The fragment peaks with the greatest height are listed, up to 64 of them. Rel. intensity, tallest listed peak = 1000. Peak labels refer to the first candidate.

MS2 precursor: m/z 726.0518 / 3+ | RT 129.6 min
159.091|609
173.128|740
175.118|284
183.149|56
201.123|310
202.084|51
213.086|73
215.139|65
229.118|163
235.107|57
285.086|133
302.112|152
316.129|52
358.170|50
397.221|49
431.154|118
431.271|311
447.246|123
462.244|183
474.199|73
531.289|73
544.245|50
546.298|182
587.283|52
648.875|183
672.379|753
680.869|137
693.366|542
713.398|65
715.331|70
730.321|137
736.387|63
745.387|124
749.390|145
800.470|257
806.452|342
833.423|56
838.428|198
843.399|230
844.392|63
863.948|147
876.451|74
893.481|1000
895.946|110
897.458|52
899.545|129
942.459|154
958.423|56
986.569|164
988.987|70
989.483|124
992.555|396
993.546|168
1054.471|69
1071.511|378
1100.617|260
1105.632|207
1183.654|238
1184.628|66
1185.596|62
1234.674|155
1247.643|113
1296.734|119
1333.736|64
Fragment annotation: 175.118 y1+; 431.271 y3+; 546.298 y4+; 693.366 y5+; 806.452 y6+; 893.481 y7+; 447.246 y7++; 992.555 y8+; 1105.632 y9+; 1234.674 y10+; 1333.736 y11+; 587.283 b5+; 715.331 b6+; 843.399 b7+; 942.459 b8+; 1071.511 b9+; 876.451 y7-NH3+; 1054.471 b9-NH3+; 183.149 a2+; 474.199 int(PDFN)
Putative peptide: LPDFNQQVELVSLFDQKR (confident)
Molecular formula: C98H154N26O30
Error: +0.5 ppm
Backbone bonds with an ion: 12 of 17
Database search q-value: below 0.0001
From protein: MYOF (MEDL_10205, A0A8S3QE80)
Protein's organism: Mytilus edulis
Precursor neutral mass: 2175.134 Da
Order taken from the database: L1-N5, Q16-K17

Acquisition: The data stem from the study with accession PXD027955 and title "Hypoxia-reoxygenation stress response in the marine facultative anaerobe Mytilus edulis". The sample is from Mytilus edulis. The sample: material: digestive gland mitochondria; extract: phosphoprotein enrichment; treatment: normoxic control. Proteolysis: trypsin. Analysis was carried out on Q Exactive.